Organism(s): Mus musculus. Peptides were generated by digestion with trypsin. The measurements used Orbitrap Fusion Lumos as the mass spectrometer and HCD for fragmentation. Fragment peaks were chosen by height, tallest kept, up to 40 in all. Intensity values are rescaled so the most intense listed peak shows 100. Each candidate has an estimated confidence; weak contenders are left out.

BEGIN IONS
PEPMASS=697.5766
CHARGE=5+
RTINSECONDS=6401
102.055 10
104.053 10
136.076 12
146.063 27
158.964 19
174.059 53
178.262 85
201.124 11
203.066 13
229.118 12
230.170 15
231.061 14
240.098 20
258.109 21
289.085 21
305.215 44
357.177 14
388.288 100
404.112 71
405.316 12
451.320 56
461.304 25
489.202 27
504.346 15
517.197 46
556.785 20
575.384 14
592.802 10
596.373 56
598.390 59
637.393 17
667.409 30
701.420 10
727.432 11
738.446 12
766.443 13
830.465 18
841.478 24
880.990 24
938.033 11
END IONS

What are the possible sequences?
- [+42.0106]-MDDIYK[+304.2071]AAVEQLTEEQK[+304.2071]NEFK[+304.2071] - near certain, 99%

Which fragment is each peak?
102.055 imm E
104.053 imm M
136.076 imm Y
146.063 a1
174.059 b1
201.124 internal-DI-CO
203.066 internal-DD-CO
229.118 internal-DI
231.061 internal-DD
240.098 internal-EQ-H2O
258.109 internal-EQ
289.085 b2
305.215 intact tag
357.177 internal-VEQ
404.112 b3
451.320 y1
489.202 a4
504.346 internal-K[+304.2071]A
517.197 b4
556.785 b6++
575.384 internal-K[+304.2071]AA
596.373 internal-YK[+304.2071]
598.390 y2
637.393 y5++
667.409 internal-YK[+304.2071]A
701.420 y6++
727.432 y3
738.446 internal-YK[+304.2071]AA
830.465 y8++
841.478 y4
880.990 y9++